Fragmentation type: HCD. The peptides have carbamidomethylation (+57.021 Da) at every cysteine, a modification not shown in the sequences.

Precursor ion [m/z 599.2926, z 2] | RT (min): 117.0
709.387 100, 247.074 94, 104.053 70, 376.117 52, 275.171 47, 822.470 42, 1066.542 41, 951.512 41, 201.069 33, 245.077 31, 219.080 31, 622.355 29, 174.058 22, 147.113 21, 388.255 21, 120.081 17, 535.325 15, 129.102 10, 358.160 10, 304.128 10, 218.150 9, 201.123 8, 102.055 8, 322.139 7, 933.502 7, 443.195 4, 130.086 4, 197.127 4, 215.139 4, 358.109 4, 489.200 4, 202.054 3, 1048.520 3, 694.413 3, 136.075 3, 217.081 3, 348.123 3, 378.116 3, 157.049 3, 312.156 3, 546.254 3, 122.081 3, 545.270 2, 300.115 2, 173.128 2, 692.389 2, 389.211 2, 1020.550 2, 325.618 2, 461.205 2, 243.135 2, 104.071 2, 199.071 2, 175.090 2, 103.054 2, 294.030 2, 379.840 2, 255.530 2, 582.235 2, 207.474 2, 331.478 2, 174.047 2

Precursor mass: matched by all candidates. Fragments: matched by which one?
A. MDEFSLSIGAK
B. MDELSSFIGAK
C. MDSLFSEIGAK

B fits best. b and y ion matches: 9 for A, 13 for B and 7 for C.

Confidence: 99%
Interpreted peaks: {"102.055": "imm(E)", "104.053": "imm(M)", "120.081": "imm(F)", "129.102": "y1-18", "130.086": "y1-17", "147.113": "y1", "201.123": "y2-17", "215.139": "internal EL-28", "217.081": "internal DE-28", "218.150": "y2", "219.080": "a2", "243.135": "internal EL", "245.077": "internal DE", "247.074": "b2", "275.171": "y3", "304.128": "internal SSF-18", "322.139": "internal SSF", "348.123": "a3", "358.109": "b3-18", "358.160": "internal DEL", "376.117": "b3", "388.255": "y4", "461.205": "a4", "489.200": "b4", "535.325": "y5", "622.355": "y6", "709.387": "y7", "822.470": "y8", "933.502": "y9-18", "951.512": "y9", "1048.520": "y10-18", "1066.542": "y10"}